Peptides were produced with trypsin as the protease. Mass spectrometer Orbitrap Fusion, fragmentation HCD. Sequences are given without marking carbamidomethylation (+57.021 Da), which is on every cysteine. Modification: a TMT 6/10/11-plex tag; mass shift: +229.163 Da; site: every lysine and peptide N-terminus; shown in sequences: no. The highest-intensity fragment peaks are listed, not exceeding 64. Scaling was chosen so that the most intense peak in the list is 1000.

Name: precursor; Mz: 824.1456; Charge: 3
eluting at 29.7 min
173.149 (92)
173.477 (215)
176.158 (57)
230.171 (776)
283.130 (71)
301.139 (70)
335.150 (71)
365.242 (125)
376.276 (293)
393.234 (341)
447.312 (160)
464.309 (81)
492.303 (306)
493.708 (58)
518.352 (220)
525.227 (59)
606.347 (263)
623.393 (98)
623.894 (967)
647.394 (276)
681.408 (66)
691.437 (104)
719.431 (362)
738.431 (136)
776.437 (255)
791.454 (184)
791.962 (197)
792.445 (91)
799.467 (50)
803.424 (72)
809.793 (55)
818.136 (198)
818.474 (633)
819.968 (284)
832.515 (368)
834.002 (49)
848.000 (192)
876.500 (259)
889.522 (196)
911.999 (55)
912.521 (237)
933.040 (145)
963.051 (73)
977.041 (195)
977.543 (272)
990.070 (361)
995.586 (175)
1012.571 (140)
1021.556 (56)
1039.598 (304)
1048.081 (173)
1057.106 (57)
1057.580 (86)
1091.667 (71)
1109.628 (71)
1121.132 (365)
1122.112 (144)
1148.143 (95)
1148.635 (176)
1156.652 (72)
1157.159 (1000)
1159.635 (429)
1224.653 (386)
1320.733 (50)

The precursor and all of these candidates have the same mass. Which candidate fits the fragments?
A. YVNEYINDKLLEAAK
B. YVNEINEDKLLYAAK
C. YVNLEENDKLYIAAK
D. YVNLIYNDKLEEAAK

D fits best. Matching the b and y ions to the spectrum gives 14 for A, 13 for B, 14 for C and 28 for D.

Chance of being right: 0.99
Explained peaks:
y(1)	376.276
y(2)	447.312
y(3)	518.352
y(4)	647.394
y(5)	776.437
y(6)	889.522
y(7)²⁺	623.894
y(8)²⁺	681.408
y(9)²⁺	738.431
y(10)²⁺	819.968
y(11)²⁺	876.500
y(12)²⁺	933.040
y(13)²⁺	990.070
y(14)²⁺	1039.598
b(1)	393.234
b(2)	492.303
b(3)	606.347
b(4)	719.431
b(5)	832.515
b(6)	995.586
b(7)	1109.628
b(8)	1224.653
b(9)²⁺	791.454
b(10)²⁺	848.000
b(11)²⁺	912.521
b(12)²⁺	977.041
b(13)²⁺	1012.571
b(14)²⁺	1048.081
a(1)	365.242
a(2)	464.309
a(4)	691.437
p-H2O³⁺	818.136
p-NH3³⁺	818.474
whole tag	230.171
b(9)²⁺ M+1	791.962
b(12)²⁺ M+1	977.543